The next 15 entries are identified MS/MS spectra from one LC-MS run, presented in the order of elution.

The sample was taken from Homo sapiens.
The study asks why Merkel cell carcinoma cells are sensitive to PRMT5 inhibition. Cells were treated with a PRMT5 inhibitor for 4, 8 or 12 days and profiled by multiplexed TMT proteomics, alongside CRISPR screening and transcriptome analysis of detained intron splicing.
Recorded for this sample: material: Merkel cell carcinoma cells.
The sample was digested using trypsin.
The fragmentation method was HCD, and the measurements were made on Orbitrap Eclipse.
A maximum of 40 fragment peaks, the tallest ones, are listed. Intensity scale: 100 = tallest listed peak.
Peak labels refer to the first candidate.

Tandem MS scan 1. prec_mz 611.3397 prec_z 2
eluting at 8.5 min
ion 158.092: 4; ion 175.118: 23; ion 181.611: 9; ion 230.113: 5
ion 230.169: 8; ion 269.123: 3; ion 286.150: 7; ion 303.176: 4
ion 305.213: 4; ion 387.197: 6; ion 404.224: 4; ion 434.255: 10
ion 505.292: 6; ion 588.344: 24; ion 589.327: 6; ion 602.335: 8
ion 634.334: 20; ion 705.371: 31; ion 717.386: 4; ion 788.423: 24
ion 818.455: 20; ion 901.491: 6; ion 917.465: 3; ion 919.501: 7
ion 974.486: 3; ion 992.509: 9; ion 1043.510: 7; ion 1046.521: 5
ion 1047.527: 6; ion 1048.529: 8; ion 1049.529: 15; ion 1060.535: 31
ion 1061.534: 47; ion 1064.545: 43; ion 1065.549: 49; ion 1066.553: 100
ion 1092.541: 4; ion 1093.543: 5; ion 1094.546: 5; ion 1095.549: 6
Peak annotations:
705.371  b4
788.423  y7
588.344  y5
175.118  y1
818.455  b5
634.334  b3
434.255  b1
602.335  p-H2O++
286.150  y2-NH3
919.501  b6
387.197  y3-NH3
901.491  b6-H2O
505.292  b2
158.092  y1-NH3
404.224  y3
717.386  y6
303.176  y2
305.213  tag ion
Matches: {"[+304.2071]-EAEALTQR": "99%"}
Mass error: -3.0 ppm; Matched intensity: 36%

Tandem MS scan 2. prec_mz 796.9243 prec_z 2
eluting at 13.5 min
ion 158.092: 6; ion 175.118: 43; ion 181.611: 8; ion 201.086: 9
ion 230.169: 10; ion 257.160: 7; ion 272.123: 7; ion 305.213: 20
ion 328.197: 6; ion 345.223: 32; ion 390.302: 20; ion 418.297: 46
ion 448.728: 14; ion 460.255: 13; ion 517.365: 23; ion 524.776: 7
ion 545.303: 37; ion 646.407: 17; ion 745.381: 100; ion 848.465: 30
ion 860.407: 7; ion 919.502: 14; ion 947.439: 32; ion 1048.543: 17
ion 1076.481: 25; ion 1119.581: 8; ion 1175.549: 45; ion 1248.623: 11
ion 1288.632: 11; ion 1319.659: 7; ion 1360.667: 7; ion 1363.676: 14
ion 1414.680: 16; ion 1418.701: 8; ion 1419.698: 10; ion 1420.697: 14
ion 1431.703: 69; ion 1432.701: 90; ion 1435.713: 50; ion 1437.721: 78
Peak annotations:
745.381  y7
418.297  b1
1175.549  y11
175.118  y1
545.303  y5
345.223  y3
947.439  y9
848.465  b5
1076.481  y10
517.365  b2
305.213  tag ion
390.302  a1
646.407  b3
1048.543  b7
919.502  b6
1248.623  b9
201.086  int AE
1119.581  b8
272.123  int AEA
860.407  y8
257.160  y2-NH3
1319.659  b10
158.092  y1-NH3
328.197  y3-NH3
Matches: {"[+304.2071]-LVESDAEAEAVR": "99%"}
Mass error: -2.4 ppm; Matched intensity: 58%

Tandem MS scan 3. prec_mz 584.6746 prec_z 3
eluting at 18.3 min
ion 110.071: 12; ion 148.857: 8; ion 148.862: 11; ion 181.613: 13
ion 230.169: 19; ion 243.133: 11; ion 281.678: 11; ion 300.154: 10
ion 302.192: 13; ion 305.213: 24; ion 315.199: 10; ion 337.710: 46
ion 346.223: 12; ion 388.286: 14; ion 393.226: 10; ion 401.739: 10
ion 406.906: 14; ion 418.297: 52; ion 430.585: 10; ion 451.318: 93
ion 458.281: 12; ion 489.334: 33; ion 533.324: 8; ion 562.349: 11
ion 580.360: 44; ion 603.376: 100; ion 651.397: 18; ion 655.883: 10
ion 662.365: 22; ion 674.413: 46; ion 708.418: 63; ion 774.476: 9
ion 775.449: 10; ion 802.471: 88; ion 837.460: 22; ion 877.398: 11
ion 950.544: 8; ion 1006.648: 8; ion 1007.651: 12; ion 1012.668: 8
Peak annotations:
603.376  b3
451.318  y1
802.471  b5
708.418  y4
418.297  b1
674.413  b4
580.360  y2
489.334  b2
305.213  tag ion
837.460  y5
651.397  y3
281.678  y2-H2O++
562.349  y2-H2O
243.133  int LE
300.154  int LEG
774.476  a5
950.544  y6
Matches: {"[+304.2071]-LANAQLEGAEK[+304.2071]": "99%"}
Mass error: -3.1 ppm; Matched intensity: 68%

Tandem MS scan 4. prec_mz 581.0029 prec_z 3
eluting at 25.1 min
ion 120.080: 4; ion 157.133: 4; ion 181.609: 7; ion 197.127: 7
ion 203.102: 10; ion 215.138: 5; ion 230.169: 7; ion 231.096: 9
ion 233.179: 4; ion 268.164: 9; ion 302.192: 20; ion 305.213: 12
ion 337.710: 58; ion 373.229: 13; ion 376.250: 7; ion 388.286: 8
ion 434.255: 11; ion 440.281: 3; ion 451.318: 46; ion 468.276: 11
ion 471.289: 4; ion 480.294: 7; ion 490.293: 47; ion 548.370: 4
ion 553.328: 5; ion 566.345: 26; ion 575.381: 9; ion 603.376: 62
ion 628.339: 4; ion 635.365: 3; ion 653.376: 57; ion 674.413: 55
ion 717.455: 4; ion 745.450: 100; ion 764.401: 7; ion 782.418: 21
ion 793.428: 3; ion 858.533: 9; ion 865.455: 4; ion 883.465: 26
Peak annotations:
745.450  b5
603.376  b3
653.376  y3
674.413  b4
490.293  b2
451.318  y1
883.465  y5
566.345  y2
782.418  y4
305.213  tag ion
203.102  int TE-CO
575.381  a3
231.096  int TE
858.533  b6
376.250  b1
197.127  int IT-H2O
764.401  y4-H2O
215.138  int IT
717.455  a5
865.455  y5-H2O
635.365  y3-H2O
Matches: {"[+304.2071]-ANIAAITESDK[+304.2071]": "99%"}
Mass error: -2.6 ppm; Matched intensity: 74%

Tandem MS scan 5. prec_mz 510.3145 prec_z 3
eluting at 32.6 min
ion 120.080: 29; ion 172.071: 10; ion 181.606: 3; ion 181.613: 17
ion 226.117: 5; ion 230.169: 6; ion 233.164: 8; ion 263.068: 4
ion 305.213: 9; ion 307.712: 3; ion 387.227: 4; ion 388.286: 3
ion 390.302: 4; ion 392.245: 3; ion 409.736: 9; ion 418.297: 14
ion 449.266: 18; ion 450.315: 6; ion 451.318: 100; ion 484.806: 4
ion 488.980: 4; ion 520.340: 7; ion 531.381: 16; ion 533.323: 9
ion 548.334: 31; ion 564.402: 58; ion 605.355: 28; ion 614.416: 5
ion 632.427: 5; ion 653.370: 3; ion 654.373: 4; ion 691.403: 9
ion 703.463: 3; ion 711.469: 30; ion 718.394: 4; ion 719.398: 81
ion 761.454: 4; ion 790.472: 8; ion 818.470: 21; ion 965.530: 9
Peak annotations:
451.318  y1
719.398  b5
564.402  y2
548.334  b3
711.469  y3
120.080  F immonium
605.355  b4
818.470  b6
449.266  b2
172.071  int GN
965.530  b7
305.213  tag ion
691.403  a5
790.472  a6
520.340  a3
392.245  b1
Matches: {"[+304.2071]-SGVGNVFIK[+304.2071]": "99%"}
Mass error: -3.5 ppm; Matched intensity: 75%

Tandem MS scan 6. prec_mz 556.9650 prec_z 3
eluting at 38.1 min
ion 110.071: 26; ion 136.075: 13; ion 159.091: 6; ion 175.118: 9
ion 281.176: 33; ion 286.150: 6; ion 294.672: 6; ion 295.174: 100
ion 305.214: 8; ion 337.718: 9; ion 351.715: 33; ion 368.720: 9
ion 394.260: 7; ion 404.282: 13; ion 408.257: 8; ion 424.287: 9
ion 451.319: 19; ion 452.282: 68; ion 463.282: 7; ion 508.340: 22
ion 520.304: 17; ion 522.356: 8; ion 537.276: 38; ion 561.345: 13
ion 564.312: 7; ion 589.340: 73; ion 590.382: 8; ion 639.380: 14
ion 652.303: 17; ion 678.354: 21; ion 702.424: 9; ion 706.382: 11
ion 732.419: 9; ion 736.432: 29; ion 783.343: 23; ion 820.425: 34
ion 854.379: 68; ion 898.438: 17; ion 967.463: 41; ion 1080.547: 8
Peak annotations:
295.174  b2++
589.340  b2
452.282  b1
854.379  y7
967.463  y8
537.276  y4
351.715  b3++
110.071  H immonium
783.343  y6
652.303  y5
136.075  Y immonium
561.345  a2
175.118  y1
702.424  b3
424.287  a1
408.257  b4++
1080.547  y9
305.214  tag ion
286.150  y2-NH3
Matches: {"[+304.2071]-FHLIAMDAYQR": "99%"}
Mass error: -2.8 ppm; Matched intensity: 65%

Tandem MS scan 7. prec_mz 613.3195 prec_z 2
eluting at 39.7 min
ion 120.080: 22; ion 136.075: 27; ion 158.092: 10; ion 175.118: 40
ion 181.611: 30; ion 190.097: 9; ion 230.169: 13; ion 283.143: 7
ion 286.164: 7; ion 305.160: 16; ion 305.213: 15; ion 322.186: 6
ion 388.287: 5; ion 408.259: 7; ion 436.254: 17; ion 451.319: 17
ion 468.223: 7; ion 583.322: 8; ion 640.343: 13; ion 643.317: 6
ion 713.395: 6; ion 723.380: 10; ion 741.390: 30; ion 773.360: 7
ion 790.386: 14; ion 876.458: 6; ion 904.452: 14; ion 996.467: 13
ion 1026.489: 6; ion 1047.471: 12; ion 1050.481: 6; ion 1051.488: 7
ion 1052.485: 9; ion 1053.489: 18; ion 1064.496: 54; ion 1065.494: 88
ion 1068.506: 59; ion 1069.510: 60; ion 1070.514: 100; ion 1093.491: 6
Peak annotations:
175.118  y1
741.390  b4
136.075  Y immonium
120.080  F immonium
436.254  b1
305.160  y2-NH3
305.213  tag ion
904.452  b5
790.386  y6
640.343  b3
723.380  b4-H2O
158.092  y1-NH3
583.322  b2
468.223  y3-NH3
408.259  a1
773.360  y6-NH3
643.317  y5
876.458  a5
713.395  a4
322.186  y2
Matches: {"[+304.2071]-MFGTYFR": "99%"}
Mass error: -3.4 ppm; Matched intensity: 35%

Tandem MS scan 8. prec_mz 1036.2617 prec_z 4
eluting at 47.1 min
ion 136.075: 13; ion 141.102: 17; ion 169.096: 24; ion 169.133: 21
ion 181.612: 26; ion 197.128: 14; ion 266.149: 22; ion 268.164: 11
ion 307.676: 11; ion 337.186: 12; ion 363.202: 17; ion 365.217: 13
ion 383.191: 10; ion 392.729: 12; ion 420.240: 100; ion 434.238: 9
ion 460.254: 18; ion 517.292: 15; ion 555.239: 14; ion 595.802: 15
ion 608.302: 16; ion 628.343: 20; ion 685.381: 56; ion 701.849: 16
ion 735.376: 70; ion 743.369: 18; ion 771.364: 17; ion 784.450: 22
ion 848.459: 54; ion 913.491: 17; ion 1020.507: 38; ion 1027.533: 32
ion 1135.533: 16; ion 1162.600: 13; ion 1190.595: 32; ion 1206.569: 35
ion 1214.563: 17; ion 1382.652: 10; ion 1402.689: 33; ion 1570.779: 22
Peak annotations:
420.240  b1
735.376  y6
685.381  b4
848.459  y7
1020.507  y9
1206.569  y11
1402.689  y13
1027.533  b7
1190.595  b8
169.096  int PA
1570.779  y15
266.149  int PPA
784.450  b5
169.133  int PV-CO
460.254  int PPPPA
363.202  int PPPA
141.102  int PA-CO
913.491  b6
608.302  int PPAVEN
1135.533  y10
701.849  y13++
517.292  b2
197.128  int PV
555.239  int PVADGD
136.075  Y immonium
1162.600  a8
365.217  int PPAV
337.186  int PAPA
268.164  int PAV
383.191  int PVAD
434.238  int PPAPA
Matches: {"[+304.2071]-DPPAVENYPPPPAPAPTDGSEPAPAPVADGDIPSQFTR": "90%"}
Mass error: -1.5 ppm; Matched intensity: 85%

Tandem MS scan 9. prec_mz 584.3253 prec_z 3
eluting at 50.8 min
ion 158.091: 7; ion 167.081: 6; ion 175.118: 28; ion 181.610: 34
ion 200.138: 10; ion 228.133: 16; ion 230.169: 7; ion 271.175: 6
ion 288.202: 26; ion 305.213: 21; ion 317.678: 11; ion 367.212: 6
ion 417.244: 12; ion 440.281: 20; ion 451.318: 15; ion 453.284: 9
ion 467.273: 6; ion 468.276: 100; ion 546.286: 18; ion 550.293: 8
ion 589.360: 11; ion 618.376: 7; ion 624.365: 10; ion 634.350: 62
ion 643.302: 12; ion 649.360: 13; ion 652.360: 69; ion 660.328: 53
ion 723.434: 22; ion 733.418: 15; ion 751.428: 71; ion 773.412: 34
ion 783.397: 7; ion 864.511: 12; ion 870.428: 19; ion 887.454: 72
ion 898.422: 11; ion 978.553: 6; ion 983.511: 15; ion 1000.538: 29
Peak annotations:
468.276  b1
887.454  y7
751.428  b4
652.360  b3
634.350  b3-H2O
660.328  y5
773.412  y6
1000.538  y8
175.118  y1
288.202  y2
723.434  a4
305.213  tag ion
440.281  a1
870.428  y7-NH3
546.286  y4
228.133  int LN
983.511  y8-NH3
733.418  b4-H2O
417.244  y3
864.511  b5
643.302  y5-NH3
200.138  int LN-CO
624.365  a3
158.091  y1-NH3
978.553  b6
271.175  y2-NH3
Matches: {"[+304.2071]-YPSVLNLNEELR": "99%"}
Mass error: -2.6 ppm; Matched intensity: 83%

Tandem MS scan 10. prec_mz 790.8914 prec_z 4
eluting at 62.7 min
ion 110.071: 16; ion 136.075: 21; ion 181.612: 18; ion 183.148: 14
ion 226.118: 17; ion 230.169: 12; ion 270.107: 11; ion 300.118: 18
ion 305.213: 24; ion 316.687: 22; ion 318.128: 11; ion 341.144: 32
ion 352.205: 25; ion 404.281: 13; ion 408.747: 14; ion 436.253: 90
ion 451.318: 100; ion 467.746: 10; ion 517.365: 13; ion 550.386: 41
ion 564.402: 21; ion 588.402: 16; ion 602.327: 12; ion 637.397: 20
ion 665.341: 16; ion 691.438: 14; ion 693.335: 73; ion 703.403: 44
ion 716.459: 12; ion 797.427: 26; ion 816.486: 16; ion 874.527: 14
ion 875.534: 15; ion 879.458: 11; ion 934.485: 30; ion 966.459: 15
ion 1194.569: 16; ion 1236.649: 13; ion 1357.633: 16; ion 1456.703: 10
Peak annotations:
451.318  y1
436.253  b1
693.335  b3
341.144  int PQD
934.485  y4
797.427  y3
305.213  tag ion
637.397  y2
226.118  int PQ
110.071  H immonium
665.341  a3
879.458  y11++
467.746  y4++
Matches: {"[+304.2071]-MPC[+57.0215]PQDC[+57.0215]PISLHELMIHC[+57.0215]WK[+304.2071]": "90%"}
Mass error: -2.6 ppm; Matched intensity: 50%

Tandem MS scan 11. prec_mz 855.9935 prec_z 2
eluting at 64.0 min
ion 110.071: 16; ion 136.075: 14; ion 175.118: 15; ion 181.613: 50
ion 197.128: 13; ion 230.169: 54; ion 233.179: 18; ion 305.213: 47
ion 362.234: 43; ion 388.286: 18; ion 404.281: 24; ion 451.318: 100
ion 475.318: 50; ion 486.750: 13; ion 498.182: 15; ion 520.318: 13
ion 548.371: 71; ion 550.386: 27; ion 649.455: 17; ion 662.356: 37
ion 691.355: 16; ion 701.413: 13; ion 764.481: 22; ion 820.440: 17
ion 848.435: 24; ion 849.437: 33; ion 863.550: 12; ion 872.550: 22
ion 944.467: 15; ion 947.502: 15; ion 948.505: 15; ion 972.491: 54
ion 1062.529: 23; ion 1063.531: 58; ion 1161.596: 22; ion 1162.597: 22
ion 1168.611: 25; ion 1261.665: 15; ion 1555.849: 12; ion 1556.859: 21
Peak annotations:
451.318  y1
305.213  tag ion
362.234  b1
662.356  b3
550.386  y2
848.435  b4
1062.529  b6
1162.597  b7 isotope
1161.596  b7
764.481  y4
649.455  y3
820.440  a4
948.505  b5 isotope
947.502  b5
520.318  a2
863.550  y5
Matches: {"[+304.2071]-GWNWVDVVK[+304.2071]": "99%"}
Mass error: -1.5 ppm; Matched intensity: 41%

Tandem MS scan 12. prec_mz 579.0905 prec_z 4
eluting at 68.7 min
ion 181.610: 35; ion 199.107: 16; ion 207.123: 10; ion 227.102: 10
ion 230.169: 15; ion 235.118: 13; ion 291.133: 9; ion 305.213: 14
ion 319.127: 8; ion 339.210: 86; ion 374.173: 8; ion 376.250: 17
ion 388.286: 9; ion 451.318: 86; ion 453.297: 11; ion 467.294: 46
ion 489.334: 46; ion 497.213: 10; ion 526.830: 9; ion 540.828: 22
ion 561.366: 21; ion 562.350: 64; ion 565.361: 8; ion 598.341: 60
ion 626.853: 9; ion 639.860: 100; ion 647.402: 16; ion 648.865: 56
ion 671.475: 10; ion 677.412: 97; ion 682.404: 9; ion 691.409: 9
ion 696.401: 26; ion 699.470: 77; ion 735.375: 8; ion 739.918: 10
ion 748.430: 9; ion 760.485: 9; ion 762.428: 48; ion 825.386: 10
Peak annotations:
639.860  b9-H2O++
677.412  y3
339.210  y3++
451.318  y1
699.470  b4
562.350  y2-H2O
598.341  b8++
648.865  b9++
762.428  b11++
489.334  b2
467.294  b6++
696.401  b10-H2O++
540.828  b7++
376.250  b1
199.107  int PE-CO
305.213  tag ion
235.118  int PH
207.123  int PH-CO
671.475  a4
497.213  int PHFD
227.102  int PE
Matches: {"[+304.2071]-ALPLPHFDTINLPEK[+304.2071]": "99%"}
Mass error: -2.6 ppm; Matched intensity: 81%

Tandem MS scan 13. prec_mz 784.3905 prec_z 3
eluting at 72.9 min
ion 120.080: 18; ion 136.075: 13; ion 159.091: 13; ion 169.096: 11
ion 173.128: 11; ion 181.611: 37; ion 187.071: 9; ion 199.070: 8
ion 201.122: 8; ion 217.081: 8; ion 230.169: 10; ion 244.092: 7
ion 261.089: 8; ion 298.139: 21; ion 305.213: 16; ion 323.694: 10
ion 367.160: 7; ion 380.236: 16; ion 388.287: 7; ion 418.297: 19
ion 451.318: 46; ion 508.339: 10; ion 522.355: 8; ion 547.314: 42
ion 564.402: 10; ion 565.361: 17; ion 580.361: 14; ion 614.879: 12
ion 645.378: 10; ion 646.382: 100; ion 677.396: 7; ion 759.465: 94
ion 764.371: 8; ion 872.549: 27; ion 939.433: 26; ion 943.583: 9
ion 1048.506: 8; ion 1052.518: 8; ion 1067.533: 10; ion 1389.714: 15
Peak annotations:
646.382  b4
759.465  b5
547.314  b3
872.549  b6
298.139  int PAE
305.213  tag ion
1389.714  b11
943.583  b7
Matches: {"[+304.2071]-NGAVLIADESDPAESMESLV": "90%"}
Mass error: -1.6 ppm; Matched intensity: 44%

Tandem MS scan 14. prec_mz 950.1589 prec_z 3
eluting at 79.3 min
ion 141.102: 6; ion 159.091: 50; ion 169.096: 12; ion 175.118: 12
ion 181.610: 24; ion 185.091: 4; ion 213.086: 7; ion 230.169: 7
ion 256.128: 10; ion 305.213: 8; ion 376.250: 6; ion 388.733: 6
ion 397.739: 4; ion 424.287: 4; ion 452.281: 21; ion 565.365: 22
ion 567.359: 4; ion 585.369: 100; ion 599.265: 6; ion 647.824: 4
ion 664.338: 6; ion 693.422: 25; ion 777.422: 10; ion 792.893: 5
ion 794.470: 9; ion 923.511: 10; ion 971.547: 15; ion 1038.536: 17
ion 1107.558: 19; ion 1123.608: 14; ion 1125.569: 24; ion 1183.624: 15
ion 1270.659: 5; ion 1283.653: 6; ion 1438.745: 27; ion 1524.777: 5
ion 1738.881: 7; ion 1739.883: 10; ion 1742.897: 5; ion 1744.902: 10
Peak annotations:
585.369  y5
159.091  W immonium
1438.745  y14
693.422  b3
1125.569  b7
565.365  b2
452.281  b1
1107.558  b7-H2O
1038.536  b6
1183.624  y11
971.547  y9
169.096  int PA
175.118  y1
256.128  int PAS
923.511  b5
794.470  b4
305.213  tag ion
213.086  int PD
141.102  int PA-CO
599.265  int PDTGLD
1270.659  y12
567.359  y5-H2O
424.287  a1
185.091  int SP
Matches: {"[+304.2071]-FLQTEDSWVPASPDTGLDPLTVR": "99%"}
Mass error: -2.3 ppm; Matched intensity: 77%

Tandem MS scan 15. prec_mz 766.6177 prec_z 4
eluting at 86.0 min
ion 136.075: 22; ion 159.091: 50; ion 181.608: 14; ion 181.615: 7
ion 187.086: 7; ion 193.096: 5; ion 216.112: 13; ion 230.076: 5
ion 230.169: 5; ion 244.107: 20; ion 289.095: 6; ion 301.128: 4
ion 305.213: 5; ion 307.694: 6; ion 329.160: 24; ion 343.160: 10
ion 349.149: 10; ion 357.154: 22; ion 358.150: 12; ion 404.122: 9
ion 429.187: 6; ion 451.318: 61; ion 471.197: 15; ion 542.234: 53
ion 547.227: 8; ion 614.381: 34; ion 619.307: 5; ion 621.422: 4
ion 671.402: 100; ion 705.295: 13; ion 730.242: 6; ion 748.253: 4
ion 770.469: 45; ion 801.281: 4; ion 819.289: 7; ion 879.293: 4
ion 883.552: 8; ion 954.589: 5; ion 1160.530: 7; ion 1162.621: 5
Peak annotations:
671.402  y3
451.318  y1
542.234  b5
159.091  W immonium
770.469  y4
614.381  y2
329.160  a3
357.154  b3
136.075  Y immonium
244.107  int GW
471.197  b4
216.112  int GW-CO
705.295  b6
358.150  int GWN
343.160  int IDN
349.149  int NAY
404.122  int C[+57.0215]QD
883.552  y5
1160.530  b10
289.095  int C[+57.0215]Q
307.694  y2++
429.187  int GWNA
954.589  y6
305.213  tag ion
230.076  int DN
301.128  int WN
Matches: {"[+42.0106]-AGWNAYIDNLMADGTC[+57.0215]QDAAIVGYK[+304.2071]": "90%"}
Mass error: -0.7 ppm; Matched intensity: 87%